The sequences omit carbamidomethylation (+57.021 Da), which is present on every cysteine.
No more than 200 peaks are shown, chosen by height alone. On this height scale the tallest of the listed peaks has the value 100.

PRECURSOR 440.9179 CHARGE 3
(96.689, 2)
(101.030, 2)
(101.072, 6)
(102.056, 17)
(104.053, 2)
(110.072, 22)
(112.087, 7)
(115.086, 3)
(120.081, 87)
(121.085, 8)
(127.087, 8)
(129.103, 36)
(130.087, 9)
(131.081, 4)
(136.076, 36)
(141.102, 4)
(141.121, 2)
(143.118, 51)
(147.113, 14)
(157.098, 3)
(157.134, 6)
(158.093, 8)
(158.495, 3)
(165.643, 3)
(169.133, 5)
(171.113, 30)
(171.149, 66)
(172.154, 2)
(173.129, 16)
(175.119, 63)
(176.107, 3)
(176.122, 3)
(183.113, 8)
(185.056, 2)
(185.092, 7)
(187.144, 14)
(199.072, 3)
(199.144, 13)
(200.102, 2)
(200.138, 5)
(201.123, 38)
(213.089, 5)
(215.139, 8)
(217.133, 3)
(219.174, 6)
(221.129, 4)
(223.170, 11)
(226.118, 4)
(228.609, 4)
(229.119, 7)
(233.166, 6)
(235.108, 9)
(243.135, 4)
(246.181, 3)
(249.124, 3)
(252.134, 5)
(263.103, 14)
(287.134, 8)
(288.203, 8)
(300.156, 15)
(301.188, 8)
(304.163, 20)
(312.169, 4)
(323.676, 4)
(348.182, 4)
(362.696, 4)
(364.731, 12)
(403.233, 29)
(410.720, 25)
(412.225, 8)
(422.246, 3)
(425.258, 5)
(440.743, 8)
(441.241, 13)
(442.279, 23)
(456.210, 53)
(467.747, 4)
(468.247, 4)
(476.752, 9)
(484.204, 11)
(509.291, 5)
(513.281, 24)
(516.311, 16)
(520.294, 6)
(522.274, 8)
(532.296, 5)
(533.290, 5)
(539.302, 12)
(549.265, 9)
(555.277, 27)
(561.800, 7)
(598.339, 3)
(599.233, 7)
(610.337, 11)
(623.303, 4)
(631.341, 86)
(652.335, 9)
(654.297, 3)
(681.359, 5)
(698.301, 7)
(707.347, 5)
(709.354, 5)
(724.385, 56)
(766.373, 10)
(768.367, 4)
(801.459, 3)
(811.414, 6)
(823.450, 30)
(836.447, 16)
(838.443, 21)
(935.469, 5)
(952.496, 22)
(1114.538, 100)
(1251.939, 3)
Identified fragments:
175.12 → y1 +R
288.20 → y2 +I
425.26 → y3 +H
539.30 → y4 +N
610.34 → y5 +A
724.39 → y6 +N
362.70 → y6^2
823.45 → y7 +V
412.23 → y7^2
952.50 → y8 +E
476.75 → y8^2
533.29 → y9^2 +L
561.80 → y10^2 +G
199.14 → b2 +VV
158.09 → y1-NH3
522.27 → y4-NH3
707.35 → y6-NH3
935.47 → y8-NH3
467.75 → y8-H2O^2
468.25 → y8-NH3^2
171.15 → a2
300.16 → internal GLE
102.06 → immonium E
110.07 → immonium H
112.09 → immonium R-NH3
172.15 → a2+i
176.12 → y1+i
Likeliest peptide: VVGLEVNANHIR
Assignment confidence: very strong, 99%
Runners-up: none in contention
Mods: none; Formula: C57H97N19O17; Theoretical neutral mass: 1319.7310 Da; Share of listed intensity explained: 27%; Backbone bonds with an ion: 10 of 11; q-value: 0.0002; Precursor neutral mass: 1319.732 Da; Order not fixed by the main ion series: none

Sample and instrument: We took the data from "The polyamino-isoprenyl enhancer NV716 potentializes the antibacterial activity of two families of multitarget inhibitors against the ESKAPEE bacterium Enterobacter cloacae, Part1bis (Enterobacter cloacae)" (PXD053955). The sample analysed here came from Enterobacter cloacae. The protein sample was treated with trypsin for digestion. The peptides were measured on Q Exactive Plus. These are deconvoluted peaks, so an ion of higher charge, the precursor included, can appear at its 1+ m/z.